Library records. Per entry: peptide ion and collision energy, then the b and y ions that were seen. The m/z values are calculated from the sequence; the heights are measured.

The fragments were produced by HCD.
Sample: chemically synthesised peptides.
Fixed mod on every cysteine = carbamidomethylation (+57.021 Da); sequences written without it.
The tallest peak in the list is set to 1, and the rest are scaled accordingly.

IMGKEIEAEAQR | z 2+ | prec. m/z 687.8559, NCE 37
(175.119 0.28) = y1
(245.132 0.10) = b2
(302.153 0.02) = b3
(303.178 0.06) = y2
(374.215 0.29) = y3
(430.248 0.03) = b4
(503.257 0.10) = y4
(537.283 0.06) = y9++
(559.291 0.18) = b5
(565.794 0.07) = y10++
(574.294 0.50) = y5
(631.314 0.05) = y11++
(703.337 0.67) = y6
(816.421 0.91) = y7
(945.464 1.00) = y8
(1073.559 0.09) = y9
(1130.580 0.58) = y10
(1261.620 0.08) = y11

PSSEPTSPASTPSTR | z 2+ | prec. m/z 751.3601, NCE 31
(175.119 0.04) = y1
(185.092 0.17) = b2
(272.124 0.12) = b3
(276.167 0.01) = y2
(401.167 0.47) = b4
(408.714 0.03) = y8++
(452.230 0.03) = y9++
(460.251 0.15) = y4
(498.219 0.04) = b5
(551.280 0.25) = y11++
(561.299 0.06) = y5
(599.267 0.03) = b6
(648.331 0.07) = y6
(659.318 0.02) = y13++
(686.299 0.08) = b7
(702.834 0.01) = y14++
(719.368 0.05) = y7
(816.421 0.56) = y8
(854.389 0.02) = b9
(903.453 0.17) = y9
(1004.501 0.10) = y10
(1042.469 0.01) = b11
(1101.553 1.00) = y11
(1230.596 0.06) = y12
(1317.628 0.10) = y13
(1404.660 0.07) = y14

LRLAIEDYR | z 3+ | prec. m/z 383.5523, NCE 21
(169.595 0.01) = y2++
(175.119 0.09) = y1
(192.142 0.01) = b3++
(227.108 0.02) = y3++
(227.660 0.06) = b4++
(284.202 0.02) = b5++
(291.630 0.02) = y4++
(338.182 0.38) = y2
(348.172 0.03) = y5++
(348.724 0.02) = b6++
(383.277 0.09) = b3
(406.237 0.01) = b7++
(453.209 0.42) = y3
(454.314 1.00) = b4
(518.283 0.02) = y8++
(567.398 0.37) = b5
(582.252 0.62) = y4
(695.336 0.05) = y5

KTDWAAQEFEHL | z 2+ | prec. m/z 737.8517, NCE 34
(132.102 0.02) = y1
(230.150 0.11) = b2
(269.161 1.00) = y2
(345.177 0.23) = b3
(398.203 0.21) = y3
(465.719 0.02) = b8++
(531.256 0.06) = b4
(545.272 0.17) = y4
(602.293 0.10) = b5
(672.304 0.06) = b11++
(673.330 0.10) = b6
(674.314 0.14) = y5
(801.389 0.07) = b7
(802.373 0.12) = y6
(873.410 0.28) = y7
(930.432 0.11) = b8
(944.447 0.26) = y8
(1077.500 0.08) = b9
(1130.526 0.16) = y9
(1206.543 0.16) = b10
(1245.553 0.14) = y10
(1346.601 0.13) = y11

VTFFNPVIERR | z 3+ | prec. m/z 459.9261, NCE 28
(166.114 0.01) = y2++
(175.119 0.03) = y1
(201.123 0.10) = b2
(287.177 0.01) = y4++
(331.220 0.04) = y2
(348.192 0.01) = b3
(385.238 0.06) = y6++
(442.259 0.09) = y7++
(460.263 0.01) = y3
(515.793 0.25) = y8++
(573.347 0.01) = y4
(589.327 1.00) = y9++
(602.330 0.01) = b10++
(609.303 0.01) = b5
(639.851 0.64) = y10++
(672.415 0.01) = y5
(769.468 0.02) = y6
(883.511 0.01) = y7
(1030.579 0.01) = y8

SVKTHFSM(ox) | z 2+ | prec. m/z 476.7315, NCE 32
(166.053 1.00) = y1
(187.108 0.12) = b2
(253.085 0.38) = y2
(277.158 0.05) = b5++
(383.681 0.15) = y6++
(394.208 0.07) = b7++
(400.154 0.09) = y3
(433.215 0.03) = y7++
(537.213 0.09) = y4
(553.309 0.14) = b5
(638.260 0.12) = y5
(700.378 0.11) = b6
(766.355 0.41) = y6